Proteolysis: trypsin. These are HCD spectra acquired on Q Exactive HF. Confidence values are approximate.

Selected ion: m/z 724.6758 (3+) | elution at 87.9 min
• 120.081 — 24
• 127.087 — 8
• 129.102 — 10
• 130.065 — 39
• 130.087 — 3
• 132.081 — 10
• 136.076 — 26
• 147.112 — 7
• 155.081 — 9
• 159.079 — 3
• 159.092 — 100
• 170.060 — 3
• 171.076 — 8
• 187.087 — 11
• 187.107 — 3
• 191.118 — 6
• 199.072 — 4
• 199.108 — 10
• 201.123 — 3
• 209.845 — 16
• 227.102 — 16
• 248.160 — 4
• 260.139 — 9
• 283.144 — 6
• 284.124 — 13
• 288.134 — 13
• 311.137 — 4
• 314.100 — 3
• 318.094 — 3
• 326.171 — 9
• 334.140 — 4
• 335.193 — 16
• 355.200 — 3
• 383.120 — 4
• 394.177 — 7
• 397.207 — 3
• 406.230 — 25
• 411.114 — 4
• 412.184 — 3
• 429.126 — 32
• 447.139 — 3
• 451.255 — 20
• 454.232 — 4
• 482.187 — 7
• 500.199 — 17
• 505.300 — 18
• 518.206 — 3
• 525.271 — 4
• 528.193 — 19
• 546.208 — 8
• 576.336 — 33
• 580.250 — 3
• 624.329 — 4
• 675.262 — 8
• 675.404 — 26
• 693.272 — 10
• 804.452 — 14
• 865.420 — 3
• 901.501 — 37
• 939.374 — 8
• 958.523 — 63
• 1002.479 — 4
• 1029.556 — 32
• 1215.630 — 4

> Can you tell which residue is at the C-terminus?
K, that is, lysine.

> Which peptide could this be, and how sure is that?
ESDDVFYTWAGPEVAVASTK (99%)

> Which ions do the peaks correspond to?
120.081 immonium F, 127.087 internal GP-CO, 129.102 y1-H2O+, 130.087 y1-NH3+, 136.076 immonium Y, 147.112 y1+, 155.081 internal GP, 159.092 y3-H2O++, 199.072 b2-H2O+, 199.108 internal PE-CO, 227.102 internal PE, 248.160 y2+, 260.139 internal TW-CO, 283.144 internal FY-CO, 284.124 internal GPE, 288.134 internal TW, 311.137 internal FY, 314.100 b3-H2O+, 318.094 internal SDD, 326.171 internal PEV, 335.193 y3+, 394.177 internal FYT-H2O, 397.207 internal PEVA, 406.230 y4+, 412.184 internal FYT, 429.126 b4-H2O+, 447.139 b4+, 451.255 y9++, 505.300 y5+, 528.193 b5-H2O+, 546.208 b5+, 576.336 y6+, 675.262 b6-H2O+, 675.404 y7+, 693.272 b6+, 804.452 y8+, 901.501 y9+, 939.374 b8-H2O+, 958.523 y10+, 1029.556 y11+, 1215.630 y12+

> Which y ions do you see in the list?
y1, y2, y3, y4, y5, y6, y7, y8, y9, y10, y11 and y12.

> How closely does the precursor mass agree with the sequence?
That is an error of -0.1 ppm, since the calculated m/z is 724.6759.

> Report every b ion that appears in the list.
b4, b5 and b6.